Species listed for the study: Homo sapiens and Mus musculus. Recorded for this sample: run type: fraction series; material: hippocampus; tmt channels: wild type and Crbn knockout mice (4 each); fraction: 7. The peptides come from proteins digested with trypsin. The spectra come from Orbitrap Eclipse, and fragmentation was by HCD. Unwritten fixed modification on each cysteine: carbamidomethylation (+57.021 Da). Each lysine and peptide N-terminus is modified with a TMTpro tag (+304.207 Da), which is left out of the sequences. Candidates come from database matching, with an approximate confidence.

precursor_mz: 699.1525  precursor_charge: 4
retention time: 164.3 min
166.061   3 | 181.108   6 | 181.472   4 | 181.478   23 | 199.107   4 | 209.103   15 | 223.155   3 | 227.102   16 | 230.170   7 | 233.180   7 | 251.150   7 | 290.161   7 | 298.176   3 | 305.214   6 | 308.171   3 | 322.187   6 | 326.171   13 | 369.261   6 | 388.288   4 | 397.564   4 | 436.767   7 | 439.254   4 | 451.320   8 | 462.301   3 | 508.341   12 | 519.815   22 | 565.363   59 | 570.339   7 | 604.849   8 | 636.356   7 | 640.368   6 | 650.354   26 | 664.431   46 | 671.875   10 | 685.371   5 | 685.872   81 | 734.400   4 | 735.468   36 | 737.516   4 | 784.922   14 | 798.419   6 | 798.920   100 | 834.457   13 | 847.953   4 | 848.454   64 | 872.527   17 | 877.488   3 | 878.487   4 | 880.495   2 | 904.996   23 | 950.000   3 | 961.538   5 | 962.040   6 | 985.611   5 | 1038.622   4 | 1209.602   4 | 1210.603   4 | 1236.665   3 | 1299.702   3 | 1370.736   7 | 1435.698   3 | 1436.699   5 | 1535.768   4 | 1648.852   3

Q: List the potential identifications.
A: KWDTCAPEVILHAVGGK
Confidence: 99%
Runners-up: -

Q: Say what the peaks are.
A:
b8^2: 798.920
b6^2: 685.872
b9^2: 848.454
y3: 565.363
y4: 664.431
y5: 735.468
b5^2: 650.354
b10^2: 904.996
b3^2: 519.815
y6: 872.527
internal-PE: 227.102
internal-HA: 209.103
internal-PEV: 326.171
y2: 508.341
y1: 451.320
internal-LH: 251.150
b6: 1370.736
y6^2: 436.767
b4^2: 570.339
b11^2 isotope: 962.040
whole tag: 305.214
internal-LHA: 322.187
internal-HA-28: 181.108
b1^2: 369.261
b11^2: 961.538
y7: 985.611
y14^2: 878.487
internal-PEVI: 439.254
internal-PE-28: 199.107
b1: 737.516
b7^2: 734.400
b3: 1038.622
b5: 1299.702
internal-LH-28: 223.155
b2^2: 462.301
internal-HAV: 308.171

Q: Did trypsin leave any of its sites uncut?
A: 1 left uncut: after K1.

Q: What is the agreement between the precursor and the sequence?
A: Theory gives m/z 699.1530; the error is then -0.7 ppm.

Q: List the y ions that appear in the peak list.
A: y1, y2, y3, y4, y5, y6, y7 and y14.